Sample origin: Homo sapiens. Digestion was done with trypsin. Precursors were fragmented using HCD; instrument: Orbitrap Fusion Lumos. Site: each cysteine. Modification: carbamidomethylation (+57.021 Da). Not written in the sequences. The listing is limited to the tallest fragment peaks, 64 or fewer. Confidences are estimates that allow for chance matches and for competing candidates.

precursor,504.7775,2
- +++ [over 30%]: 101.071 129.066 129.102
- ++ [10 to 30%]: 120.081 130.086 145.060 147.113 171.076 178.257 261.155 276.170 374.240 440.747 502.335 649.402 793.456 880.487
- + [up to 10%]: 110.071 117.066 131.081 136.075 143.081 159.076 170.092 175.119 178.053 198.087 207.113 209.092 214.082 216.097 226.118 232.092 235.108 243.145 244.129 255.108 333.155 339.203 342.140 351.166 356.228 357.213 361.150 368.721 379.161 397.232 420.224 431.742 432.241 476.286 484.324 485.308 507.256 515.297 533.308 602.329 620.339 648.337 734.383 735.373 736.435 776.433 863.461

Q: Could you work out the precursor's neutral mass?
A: With 1.00728 as the proton mass, (m/z − 1.00728) × 2 = 1007.540 Da.

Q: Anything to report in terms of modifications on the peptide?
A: No, none to report.

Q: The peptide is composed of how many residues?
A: Number of residues: 9.

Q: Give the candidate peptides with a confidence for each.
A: NTGSFKKQV, probability 99%

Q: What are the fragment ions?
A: [(374.240, "y3"), (502.335, "y4"), (649.402, "y5"), (736.435, "y6"), (368.721, "y6^2+"), (793.456, "y7"), (397.232, "y7^2+"), (216.097, "b2"), (356.228, "y3-18"), (357.213, "y3-17"), (484.324, "y4-18"), (485.308, "y4-17"), (776.433, "y7-17"), (198.087, "b2-18"), (255.108, "b3-18"), (342.140, "b4-18"), (101.071, "immonium Q"), (120.081, "immonium F")]

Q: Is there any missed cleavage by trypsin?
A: missed=2; after K6 and K7.